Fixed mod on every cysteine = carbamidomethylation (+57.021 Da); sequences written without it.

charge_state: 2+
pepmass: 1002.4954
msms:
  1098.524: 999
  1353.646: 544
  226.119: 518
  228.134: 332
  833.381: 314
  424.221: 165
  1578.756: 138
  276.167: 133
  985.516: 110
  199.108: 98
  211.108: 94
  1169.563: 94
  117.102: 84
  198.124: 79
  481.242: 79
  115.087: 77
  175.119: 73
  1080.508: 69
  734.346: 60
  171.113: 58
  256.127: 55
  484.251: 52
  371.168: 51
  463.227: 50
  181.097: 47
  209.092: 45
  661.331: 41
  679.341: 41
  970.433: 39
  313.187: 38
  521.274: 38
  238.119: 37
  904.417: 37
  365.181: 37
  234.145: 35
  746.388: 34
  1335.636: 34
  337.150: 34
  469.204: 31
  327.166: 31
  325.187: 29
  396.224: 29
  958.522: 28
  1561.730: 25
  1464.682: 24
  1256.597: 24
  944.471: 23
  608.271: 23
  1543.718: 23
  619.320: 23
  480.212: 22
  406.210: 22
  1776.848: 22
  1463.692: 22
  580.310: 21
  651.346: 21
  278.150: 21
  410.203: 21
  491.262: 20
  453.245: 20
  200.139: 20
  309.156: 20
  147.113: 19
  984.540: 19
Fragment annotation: 147.113 is y(1) | 171.113 is internal PT-CO | 181.097 is internal PT-H2O | 198.124 is internal QP-CO | 199.108 is internal PT | 200.139 is a(2) | 211.108 is b(2)-NH3 | 226.119 is internal QP | 228.134 is b(2) | 234.145 is y(2) | 238.119 is internal PSA-H2O | 256.127 is internal PSA | 309.156 is internal QPT-H2O | 325.187 is b(3) | 327.166 is internal QPT | 365.181 is y(3) | 410.203 is internal PQPS | 424.221 is internal QPTP | 469.204 is internal PQQD | 480.212 is y(4) | 481.242 is internal PQPSA | 491.262 is internal PPAPQ | 521.274 is internal PTPQP | 608.271 is y(5) | 619.320 is internal PPAPQQ | 651.346 is b(6) | 833.381 is y(7) | 904.417 is y(8) | 985.516 is b(10)-H2O | 1080.508 is y(10)-H2O | 1098.524 is y(10) | 1169.563 is y(11) | 1256.597 is y(12) | 1335.636 is y(13)-H2O | 1353.646 is y(13) | 1463.692 is y(14)-H2O | 1464.682 is y(14)-NH3 | 1561.730 is y(15)-NH3 | 1578.756 is y(15) | 1776.848 is y(17)
Sequence: VQPTPQPSAPPAPQQDMSK - secure, 99%
Modified residues: none
Formula: C86H138N24O29S
Calculated monoisotopic mass: 2002.9782 Da
Error: -1.0 ppm
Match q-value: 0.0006

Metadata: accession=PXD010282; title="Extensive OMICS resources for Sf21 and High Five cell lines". The study's record names Spodoptera frugiperda and Trichoplusia ni. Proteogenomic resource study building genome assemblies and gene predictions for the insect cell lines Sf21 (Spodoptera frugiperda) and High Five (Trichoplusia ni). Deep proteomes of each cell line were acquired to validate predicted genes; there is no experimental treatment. Experimental condition: strain: Sf21; material: cells; extract: tryptic peptides, high pH reversed-phase prefractionated; method: MaxQuant Andromeda peak list, HCD FTMS. Protein digestion was performed with trypsin. Fragments with a clear isotope pattern were recalculated as singly charged ions.